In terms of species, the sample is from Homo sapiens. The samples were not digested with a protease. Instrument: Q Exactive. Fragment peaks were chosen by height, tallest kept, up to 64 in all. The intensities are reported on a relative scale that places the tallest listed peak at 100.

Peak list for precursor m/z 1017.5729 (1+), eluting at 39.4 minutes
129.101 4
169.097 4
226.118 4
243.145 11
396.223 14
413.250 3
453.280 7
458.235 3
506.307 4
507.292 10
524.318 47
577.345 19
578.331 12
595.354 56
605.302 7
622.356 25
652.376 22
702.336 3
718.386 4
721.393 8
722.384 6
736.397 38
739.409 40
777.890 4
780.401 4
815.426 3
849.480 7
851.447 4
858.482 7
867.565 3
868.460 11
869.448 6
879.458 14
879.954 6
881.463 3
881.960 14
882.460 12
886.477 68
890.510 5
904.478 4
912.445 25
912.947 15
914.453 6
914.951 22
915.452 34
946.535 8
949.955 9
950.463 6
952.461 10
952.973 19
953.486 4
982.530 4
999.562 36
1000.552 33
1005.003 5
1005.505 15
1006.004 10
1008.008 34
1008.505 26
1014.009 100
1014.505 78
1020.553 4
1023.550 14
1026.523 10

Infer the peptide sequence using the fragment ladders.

The precursor is at m/z 1017.5729, its charge is 1+, and its neutral mass is 1016.566 Da.

y ions: C-terminus first, starting mass water plus a proton (19.018):
y? 622.356: +603.338 = a gap, left open
y? 736.397: +114.041 = N
y? 849.480: +113.083 = L/I
y? 946.535: +97.055 = P
Between the last y ion and the whole peptide (MH+): 71.04 = A

From the N-terminus, the b series, with one proton (1.007) as its origin:
b2 169.097: +168.090 = tentatively A + P, order unknown
b4 396.223: +227.126 = tentatively A + R, or L/I + N, or Q + V, order unknown
b5 524.318: +128.095 = K
b6 595.354: +71.036 = A
b7 652.376: +57.022 = G
b8 739.409: +87.033 = S
b9 886.477: +147.068 = F
End of the b ladder to MH+ - H2O: 113.09 = L/I

Record: peptide APINKAGSFL, matched; mass 1016.565 Da, calculated. Telling L from I takes more than these masses.

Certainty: 99%
Ions assigned: 622.356 y6 | 736.397 y7 | 849.480 y8 | 946.535 y9 | 169.097 b2 | 396.223 b4 | 524.318 b5 | 595.354 b6 | 652.376 b7 | 739.409 b8 | 886.477 b9 | 718.386 y7-H2O | 506.307 b5-H2O | 507.292 b5-NH3 | 577.345 b6-H2O | 578.331 b6-NH3 | 721.393 b8-H2O | 722.384 b8-NH3 | 868.460 b9-H2O | 869.448 b9-NH3 | 858.482 a9 | 999.562 parent-H2O | 1000.552 parent-NH3 | 243.145 internal NK | 453.280 internal PINK